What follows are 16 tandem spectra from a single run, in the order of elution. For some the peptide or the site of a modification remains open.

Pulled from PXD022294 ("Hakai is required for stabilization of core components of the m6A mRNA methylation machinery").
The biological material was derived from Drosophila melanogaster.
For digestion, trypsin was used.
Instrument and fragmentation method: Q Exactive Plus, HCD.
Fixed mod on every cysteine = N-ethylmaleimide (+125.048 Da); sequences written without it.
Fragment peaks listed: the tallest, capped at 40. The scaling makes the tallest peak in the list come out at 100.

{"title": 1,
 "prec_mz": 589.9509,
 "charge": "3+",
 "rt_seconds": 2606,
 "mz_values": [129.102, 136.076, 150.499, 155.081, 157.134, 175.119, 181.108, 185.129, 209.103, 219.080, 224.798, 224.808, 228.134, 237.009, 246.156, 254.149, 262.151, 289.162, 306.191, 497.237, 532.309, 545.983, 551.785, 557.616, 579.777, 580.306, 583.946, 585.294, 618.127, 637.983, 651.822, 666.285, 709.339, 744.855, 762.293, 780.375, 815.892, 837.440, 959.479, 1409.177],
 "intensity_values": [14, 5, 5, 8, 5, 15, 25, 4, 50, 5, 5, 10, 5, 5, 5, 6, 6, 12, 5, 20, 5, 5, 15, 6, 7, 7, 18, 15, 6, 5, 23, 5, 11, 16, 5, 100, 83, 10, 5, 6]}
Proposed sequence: HAAADAEAQSLRQ[Deamidated]ENR
Probability correct: 0.45
Runners-up: HAAADAEAQ[Deamidated]SLRQENR - 0.45
Positional isomers that this scan does not fully resolve.
Identified fragments for the first candidate:
780.375  y14 2+
815.892  y15 2+
209.103  b2
181.108  a2
651.822  y11 2+
583.946  prec-H2O 3+
744.855  y13 2+
551.785  y9 2+
175.119  y1
289.162  y2
709.339  y12 2+
666.285  b7

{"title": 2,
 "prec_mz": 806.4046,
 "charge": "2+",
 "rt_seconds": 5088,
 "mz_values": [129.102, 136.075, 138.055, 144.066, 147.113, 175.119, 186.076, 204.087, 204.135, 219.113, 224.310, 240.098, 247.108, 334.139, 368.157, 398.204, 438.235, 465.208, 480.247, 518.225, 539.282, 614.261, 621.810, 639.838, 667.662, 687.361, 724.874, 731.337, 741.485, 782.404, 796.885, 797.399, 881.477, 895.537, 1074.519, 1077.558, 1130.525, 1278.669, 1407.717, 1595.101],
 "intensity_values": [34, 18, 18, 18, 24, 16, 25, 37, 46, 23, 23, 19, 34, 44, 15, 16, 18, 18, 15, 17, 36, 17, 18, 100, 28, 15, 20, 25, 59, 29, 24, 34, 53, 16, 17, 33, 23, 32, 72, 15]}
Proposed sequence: [Delta:H(2)C(2)]-YGSPSNVVSEKYQK
Probability correct: 0.75
Identified fragments:
639.838  y11 2+
881.477  y7
334.139  b3
539.282  y9-NH3 2+
797.399  prec-H2O 2+
247.108  b2
129.102  y1-H2O
1077.558  y9-NH3
1278.669  y11
782.404  y6
731.337  b7
147.113  y1
219.113  a2
136.075  Imm-Y
438.235  y3
518.225  b5
614.261  b6-H2O
398.204  int PSNV

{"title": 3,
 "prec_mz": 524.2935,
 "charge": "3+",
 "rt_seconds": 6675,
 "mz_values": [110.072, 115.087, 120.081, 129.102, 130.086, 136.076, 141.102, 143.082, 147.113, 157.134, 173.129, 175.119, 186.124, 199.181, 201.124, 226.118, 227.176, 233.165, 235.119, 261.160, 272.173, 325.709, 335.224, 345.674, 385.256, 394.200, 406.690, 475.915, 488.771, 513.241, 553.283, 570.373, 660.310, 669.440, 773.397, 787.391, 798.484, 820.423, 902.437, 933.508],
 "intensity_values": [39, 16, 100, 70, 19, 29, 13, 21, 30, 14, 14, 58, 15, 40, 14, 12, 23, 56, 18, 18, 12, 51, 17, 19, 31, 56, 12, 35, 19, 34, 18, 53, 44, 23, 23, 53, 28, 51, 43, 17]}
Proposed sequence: [Acetyl]-RANEFIEVGKPLR
Probability correct: 0.45
Identified fragments:
120.081  Imm-F
175.119  y1
570.373  y5
660.310  b5
902.437  b7
513.241  b4
385.256  y3
798.484  y7
669.440  y6
773.397  b6
335.224  y6 2+

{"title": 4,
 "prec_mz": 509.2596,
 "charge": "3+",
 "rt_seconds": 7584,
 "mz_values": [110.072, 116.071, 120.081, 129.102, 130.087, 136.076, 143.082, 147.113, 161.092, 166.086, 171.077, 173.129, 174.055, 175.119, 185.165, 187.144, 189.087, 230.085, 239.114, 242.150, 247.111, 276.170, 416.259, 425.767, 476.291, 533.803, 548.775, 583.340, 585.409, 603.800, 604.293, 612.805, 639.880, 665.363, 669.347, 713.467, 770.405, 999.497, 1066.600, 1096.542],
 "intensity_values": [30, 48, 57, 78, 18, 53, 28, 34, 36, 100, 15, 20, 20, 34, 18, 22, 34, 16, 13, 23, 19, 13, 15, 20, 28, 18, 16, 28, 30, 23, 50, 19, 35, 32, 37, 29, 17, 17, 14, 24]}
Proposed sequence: STLQNW[Dioxidation]VNEFKK
Probability correct: 0.40
Identified fragments:
129.102  y1-H2O
120.081  Imm-F
604.293  y9-NH3 2+
669.347  y10 2+
161.092  a2
189.087  b2
147.113  y1
665.363  y5
1096.542  y8
603.800  y9-H2O 2+
612.805  y9 2+
130.087  y1-NH3
548.775  y8 2+
171.077  b2-H2O

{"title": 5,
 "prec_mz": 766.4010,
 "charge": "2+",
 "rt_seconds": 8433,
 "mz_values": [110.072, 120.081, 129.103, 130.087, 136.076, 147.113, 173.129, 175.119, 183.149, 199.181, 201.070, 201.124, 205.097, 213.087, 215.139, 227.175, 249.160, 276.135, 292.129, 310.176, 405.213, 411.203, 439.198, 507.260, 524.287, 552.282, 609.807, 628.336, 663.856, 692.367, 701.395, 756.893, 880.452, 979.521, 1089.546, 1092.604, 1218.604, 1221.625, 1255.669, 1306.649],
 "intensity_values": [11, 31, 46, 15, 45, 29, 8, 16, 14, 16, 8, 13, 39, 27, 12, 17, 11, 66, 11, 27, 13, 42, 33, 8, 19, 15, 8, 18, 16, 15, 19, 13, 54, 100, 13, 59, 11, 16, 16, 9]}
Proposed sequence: FGAYIVDGLREYK as its M+1 isotope
Probability correct: 0.99
Cleavages seen: 8 of 12
Identified fragments:
979.521  y8
276.135  b3
880.452  y7
129.103  y1-H2O
136.076  Imm-Y
411.203  a4
205.097  b2
439.198  b4
120.081  Imm-F
147.113  y1
310.176  y2
524.287  a5
628.336  y10 2+
1221.625  b11
663.856  y11 2+
1255.669  y10
130.087  y1-NH3
552.282  b5
692.367  y12 2+
405.213  int GAYI
756.893  prec-H2O 2+
292.129  int GAY

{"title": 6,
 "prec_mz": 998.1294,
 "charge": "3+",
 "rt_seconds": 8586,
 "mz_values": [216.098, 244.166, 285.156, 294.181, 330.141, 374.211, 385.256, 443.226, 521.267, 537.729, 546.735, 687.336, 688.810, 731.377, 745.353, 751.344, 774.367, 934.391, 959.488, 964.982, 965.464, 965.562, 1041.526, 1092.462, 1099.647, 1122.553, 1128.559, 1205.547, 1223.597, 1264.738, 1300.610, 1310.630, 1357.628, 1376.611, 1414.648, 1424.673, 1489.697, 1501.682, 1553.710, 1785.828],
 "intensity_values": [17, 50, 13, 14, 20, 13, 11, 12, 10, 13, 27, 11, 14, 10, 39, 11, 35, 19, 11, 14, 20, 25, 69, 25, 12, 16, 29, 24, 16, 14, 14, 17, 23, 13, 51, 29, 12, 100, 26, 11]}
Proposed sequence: SEM[Oxidation]QNKAESAIGNISGGGDSPGLSTYEFK as its M+2 isotope
Probability correct: 0.90
Cleavages seen: 13 of 28
Identified fragments:
1501.682  y15
1041.526  y9
1414.648  y14
745.353  b14 2+
774.367  y6
1128.559  y10
546.735  b10 2+
1092.462  b10
1205.547  b11
1357.628  y13
934.391  b8
294.181  y2
688.810  b13 2+
1300.610  y12
1376.611  b13
285.156  int IGN
537.729  b10-H2O 2+
1489.697  b14
443.226  int NKAE
1785.828  y18
751.344  y15 2+
687.336  y5
521.267  y9 2+

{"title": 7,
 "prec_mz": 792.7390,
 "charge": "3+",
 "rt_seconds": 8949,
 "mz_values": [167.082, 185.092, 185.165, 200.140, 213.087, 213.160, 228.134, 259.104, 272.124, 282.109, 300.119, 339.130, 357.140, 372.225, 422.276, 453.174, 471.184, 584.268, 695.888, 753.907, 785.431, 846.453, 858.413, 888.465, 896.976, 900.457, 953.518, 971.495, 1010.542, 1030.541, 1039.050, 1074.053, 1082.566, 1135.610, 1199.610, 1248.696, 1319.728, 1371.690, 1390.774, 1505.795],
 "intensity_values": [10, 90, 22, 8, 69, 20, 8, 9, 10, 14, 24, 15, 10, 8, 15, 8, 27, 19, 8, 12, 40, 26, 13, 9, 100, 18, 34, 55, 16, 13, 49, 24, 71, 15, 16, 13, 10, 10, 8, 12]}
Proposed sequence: [Delta:H(2)C(2)]-DASGNITSVDAALNLENKDFKK
Probability correct: 0.85
Precursor error: -0.7 ppm | Cleavages seen: 12 of 21
Identified fragments:
896.976  y16 2+
185.092  a2
1082.566  y20 2+
213.087  b2
1039.050  y19 2+
953.518  y17 2+
471.184  b5
846.453  y15 2+
300.119  b3
1074.053  y20-NH3 2+
584.268  b6
1010.542  y18 2+
1135.610  y9
339.130  b4-H2O
422.276  y3
282.109  b3-H2O
1248.696  y10
1030.541  y19-NH3 2+
1505.795  y13
272.124  a3
357.140  b4
1319.728  y11
888.465  y16-NH3 2+
259.104  int SGN
228.134  int NI
1390.774  y12
453.174  b5-H2O
695.888  y12 2+
200.140  int NI-CO

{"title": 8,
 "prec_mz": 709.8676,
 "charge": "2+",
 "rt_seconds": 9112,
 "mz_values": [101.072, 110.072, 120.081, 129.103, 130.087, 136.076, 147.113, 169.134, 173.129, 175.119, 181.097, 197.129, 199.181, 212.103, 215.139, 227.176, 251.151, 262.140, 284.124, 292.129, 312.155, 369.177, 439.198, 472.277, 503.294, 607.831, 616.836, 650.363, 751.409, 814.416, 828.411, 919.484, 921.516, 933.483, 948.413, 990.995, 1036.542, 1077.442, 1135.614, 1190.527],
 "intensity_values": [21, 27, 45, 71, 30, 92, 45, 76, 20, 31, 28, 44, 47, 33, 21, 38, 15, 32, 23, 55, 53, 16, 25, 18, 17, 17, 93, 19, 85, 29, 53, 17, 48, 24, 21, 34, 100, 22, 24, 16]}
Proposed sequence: DAPVN[Deamidated]GITFSQLR
Probability correct: 0.99
Precursor error: +0.4 ppm | Cleavages seen: 8 of 12
Identified fragments:
1036.542  y9
616.836  y11 2+
751.409  y6
312.155  int PVN[Deamidated]
921.516  y8
120.081  Imm-F
175.119  y1
1135.614  y10
284.124  b3
101.072  Imm-Q
650.363  y5
607.831  y11-H2O 2+
503.294  y4
369.177  int PVN[Deamidated]G

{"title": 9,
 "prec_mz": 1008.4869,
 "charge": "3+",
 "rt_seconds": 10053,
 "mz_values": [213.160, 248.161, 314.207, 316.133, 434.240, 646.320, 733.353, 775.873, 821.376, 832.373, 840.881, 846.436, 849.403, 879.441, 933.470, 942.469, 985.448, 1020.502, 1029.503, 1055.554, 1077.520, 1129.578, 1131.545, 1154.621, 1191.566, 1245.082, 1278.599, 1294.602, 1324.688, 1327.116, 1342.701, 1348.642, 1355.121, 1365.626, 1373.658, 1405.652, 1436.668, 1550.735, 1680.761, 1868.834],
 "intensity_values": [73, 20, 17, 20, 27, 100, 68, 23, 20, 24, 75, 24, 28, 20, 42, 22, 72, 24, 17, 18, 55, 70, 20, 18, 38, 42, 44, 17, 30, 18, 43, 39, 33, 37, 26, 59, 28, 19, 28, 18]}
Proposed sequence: VLTGYGVDLHVSTPM[Oxidation]ASSNGSSLSPDWTK as its M+1 isotope
Probability correct: 0.95
Cleavages seen: 18 of 28
Identified fragments:
646.320  y5
840.881  y16 2+
213.160  b2
733.353  y6
1405.652  y27 2+
1077.520  y10
1278.599  y12
1342.701  b13
933.470  y8
1245.082  y24 2+
1191.566  y11
1365.626  y13
1355.121  y26 2+
1324.688  b13-H2O
1436.668  y14
1680.761  y16
434.240  y3
1373.658  y27-CH4SO 2+
846.436  y7
1020.502  y9
832.373  y16-NH3 2+
316.133  int PM[Oxidation]A
248.161  y2
1868.834  y18
1055.554  b10
1154.621  b11
314.207  b3

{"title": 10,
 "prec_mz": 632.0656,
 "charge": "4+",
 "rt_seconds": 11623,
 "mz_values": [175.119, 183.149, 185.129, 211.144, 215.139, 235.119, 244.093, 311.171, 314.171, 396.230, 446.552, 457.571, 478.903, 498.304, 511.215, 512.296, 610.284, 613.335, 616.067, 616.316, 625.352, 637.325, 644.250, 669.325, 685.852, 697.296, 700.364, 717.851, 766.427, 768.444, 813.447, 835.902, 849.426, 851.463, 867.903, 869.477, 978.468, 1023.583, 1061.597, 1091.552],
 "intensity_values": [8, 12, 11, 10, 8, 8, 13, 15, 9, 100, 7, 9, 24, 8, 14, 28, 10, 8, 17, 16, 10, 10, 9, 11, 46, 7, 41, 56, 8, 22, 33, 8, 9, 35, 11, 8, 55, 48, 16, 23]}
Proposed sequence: no reliable match

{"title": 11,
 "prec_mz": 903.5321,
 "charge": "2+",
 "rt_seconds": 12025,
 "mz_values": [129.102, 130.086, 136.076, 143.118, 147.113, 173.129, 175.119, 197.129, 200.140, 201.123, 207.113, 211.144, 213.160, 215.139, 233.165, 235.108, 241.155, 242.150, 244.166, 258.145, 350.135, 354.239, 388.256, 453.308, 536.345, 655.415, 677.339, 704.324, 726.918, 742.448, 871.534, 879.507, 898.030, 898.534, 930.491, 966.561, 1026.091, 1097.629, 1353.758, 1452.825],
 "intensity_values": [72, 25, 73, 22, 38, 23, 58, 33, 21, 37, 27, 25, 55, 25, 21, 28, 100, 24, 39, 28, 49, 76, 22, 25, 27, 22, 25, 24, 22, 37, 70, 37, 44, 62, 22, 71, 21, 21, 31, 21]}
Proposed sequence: [Delta:H(2)C(2)]-TLIVTLM[Oxidation]LHSPVALQK
Probability correct: 0.80
Identified fragments:
241.155  b2
354.239  b3
129.102  y1-H2O
871.534  prec-CH4SO 2+
213.160  a2
147.113  y1
742.448  y7
879.507  y8
1353.758  y12
258.145  y2-NH3
536.345  b5-H2O
130.086  y1-NH3
453.308  b4
655.415  y6
726.918  y13 2+
388.256  y3
1452.825  y13

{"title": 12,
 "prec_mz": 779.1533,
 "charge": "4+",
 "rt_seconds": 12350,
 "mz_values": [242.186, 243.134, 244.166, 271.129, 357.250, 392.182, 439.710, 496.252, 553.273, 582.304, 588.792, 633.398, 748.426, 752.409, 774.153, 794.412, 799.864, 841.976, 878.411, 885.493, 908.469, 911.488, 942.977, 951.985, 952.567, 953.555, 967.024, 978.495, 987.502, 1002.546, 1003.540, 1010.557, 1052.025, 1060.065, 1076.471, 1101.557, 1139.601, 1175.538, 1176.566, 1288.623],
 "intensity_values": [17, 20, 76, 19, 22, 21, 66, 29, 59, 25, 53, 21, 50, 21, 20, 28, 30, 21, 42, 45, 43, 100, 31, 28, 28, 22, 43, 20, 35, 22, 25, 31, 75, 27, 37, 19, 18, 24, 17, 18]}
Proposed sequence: LKVIYGSAEGFHAVDLDSAEVYDIYLPK as its M+1 isotope
Probability correct: 0.90
Cleavages seen: 12 of 27
Identified fragments:
911.488  y7
244.166  y2
1052.025  b20 2+
748.426  y6
908.469  b17 2+
987.502  b19 2+
1010.557  y8
942.977  b18-H2O 2+
794.412  b15 2+
951.985  b18 2+
357.250  y3
633.398  y5
392.182  int EVY
978.495  b19-H2O 2+
1101.557  b21 2+
1139.601  y9
1288.623  b24-NH3 2+
242.186  b2
1176.566  y21 2+

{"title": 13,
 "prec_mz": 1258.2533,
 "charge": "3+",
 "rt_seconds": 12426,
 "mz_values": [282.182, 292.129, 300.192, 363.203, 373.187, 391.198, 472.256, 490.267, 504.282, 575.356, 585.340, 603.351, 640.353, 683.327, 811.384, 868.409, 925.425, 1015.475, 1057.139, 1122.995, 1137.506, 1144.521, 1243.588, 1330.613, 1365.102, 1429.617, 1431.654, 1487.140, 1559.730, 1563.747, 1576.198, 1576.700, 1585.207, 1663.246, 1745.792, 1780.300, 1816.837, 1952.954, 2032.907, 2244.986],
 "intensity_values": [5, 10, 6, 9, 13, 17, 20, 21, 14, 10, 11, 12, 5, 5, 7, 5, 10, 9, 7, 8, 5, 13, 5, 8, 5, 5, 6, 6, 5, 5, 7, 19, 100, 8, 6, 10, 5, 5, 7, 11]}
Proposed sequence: VISFGVPVDELEQNPDSEAGEQTSVEFCGGTHLR as its M+1 isotope
Probability correct: 0.99
Cleavages seen: 20 of 33
Identified fragments:
1585.207  y28 2+
1576.700  y28-NH3 2+
391.198  int SFGV
504.282  b5
1144.521  y9
603.351  b6
2244.986  y20
585.340  b6-H2O
292.129  int SFG
575.356  a6
1780.300  y32 2+
1015.475  y8
1122.995  y20 2+
1663.246  y30 2+
1330.613  y11
1576.198  y28-H2O 2+
2032.907  y18
1431.654  y12
1745.792  y15
300.192  b3
1487.140  y26 2+
1243.588  y10
868.409  y7
1365.102  y24 2+
1559.730  y13
640.353  y6
1429.617  y25 2+
282.182  b3-H2O
683.327  int PVDELE
1816.837  y16

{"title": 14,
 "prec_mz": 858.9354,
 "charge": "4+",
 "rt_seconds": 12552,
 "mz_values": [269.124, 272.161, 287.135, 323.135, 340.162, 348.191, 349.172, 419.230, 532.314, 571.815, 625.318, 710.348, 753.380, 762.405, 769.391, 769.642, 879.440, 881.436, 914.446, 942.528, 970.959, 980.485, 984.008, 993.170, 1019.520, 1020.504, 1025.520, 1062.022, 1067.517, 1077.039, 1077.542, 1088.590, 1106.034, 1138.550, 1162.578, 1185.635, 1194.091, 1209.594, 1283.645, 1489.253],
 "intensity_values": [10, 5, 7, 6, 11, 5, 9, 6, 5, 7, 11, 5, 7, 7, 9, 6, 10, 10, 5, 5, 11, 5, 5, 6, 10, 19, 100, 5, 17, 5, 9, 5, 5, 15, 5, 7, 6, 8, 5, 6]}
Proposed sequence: AQSAPPSNIELLEDVTQDHREFLLDLESHK as its M+1 isotope
Probability correct: 0.90
Cleavages seen: 8 of 29
Identified fragments:
1025.520  y26 3+
340.162  b4-H2O
269.124  b3-H2O
762.405  y12 2+
287.135  b3
993.170  y25 3+
1489.253  y25 2+
1106.034  y18 2+
710.348  y6-H2O
1283.645  y21 2+
984.008  y16 2+
1162.578  y19 2+

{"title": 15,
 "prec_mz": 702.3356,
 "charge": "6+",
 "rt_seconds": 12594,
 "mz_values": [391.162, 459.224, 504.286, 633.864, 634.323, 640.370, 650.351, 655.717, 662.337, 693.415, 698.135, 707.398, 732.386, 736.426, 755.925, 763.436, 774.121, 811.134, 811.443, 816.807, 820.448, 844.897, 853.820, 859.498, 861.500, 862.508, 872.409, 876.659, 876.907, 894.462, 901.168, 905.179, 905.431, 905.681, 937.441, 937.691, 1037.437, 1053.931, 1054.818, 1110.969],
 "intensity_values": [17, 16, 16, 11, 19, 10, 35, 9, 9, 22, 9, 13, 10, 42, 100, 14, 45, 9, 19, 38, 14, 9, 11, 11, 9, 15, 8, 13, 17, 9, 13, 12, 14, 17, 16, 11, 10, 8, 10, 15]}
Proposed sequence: SLFNEIETLYDERHDQEDDAM[Oxidation]EPFGPHLVLPYKDK as its M+2 isotope
Probability correct: 0.55
Identified fragments:
755.925  y13 2+
650.351  y5
811.443  y14-H2O 2+
391.162  int FNE
504.286  y13 3+
862.508  y7
820.448  y14 2+
763.436  y6
707.398  y12 2+
633.864  y11 2+

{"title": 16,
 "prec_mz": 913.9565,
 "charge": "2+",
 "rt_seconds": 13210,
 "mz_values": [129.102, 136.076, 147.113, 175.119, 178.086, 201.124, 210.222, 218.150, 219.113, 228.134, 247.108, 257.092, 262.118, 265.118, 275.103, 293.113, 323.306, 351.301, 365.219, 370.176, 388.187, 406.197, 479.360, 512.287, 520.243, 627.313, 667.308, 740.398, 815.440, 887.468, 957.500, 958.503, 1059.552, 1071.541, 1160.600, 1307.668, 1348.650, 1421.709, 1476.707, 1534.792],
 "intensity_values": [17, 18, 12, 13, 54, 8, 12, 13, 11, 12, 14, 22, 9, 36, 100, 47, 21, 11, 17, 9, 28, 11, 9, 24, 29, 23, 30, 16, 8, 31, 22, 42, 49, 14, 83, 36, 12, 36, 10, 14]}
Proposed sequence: [Acetyl]-YSLNFTTAFIDFFAK
Probability correct: 0.85
Precursor error: +3.2 ppm | Cleavages seen: 13 of 14
Identified fragments:
275.103  b2-H2O
1160.600  y10
178.086  a1
1059.552  y9
293.113  b2
958.503  y8
1421.709  y12
1307.668  y11
265.118  a2
887.468  y7
667.308  b5
520.243  b4
388.187  b3-H2O
512.287  y4
627.313  y5
136.076  Imm-Y
129.102  y1-H2O
365.219  y3
740.398  y6
1534.792  y13
218.150  y2
228.134  int LN
147.113  y1
219.113  int AF
406.197  b3
262.118  int NF
201.124  y2-NH3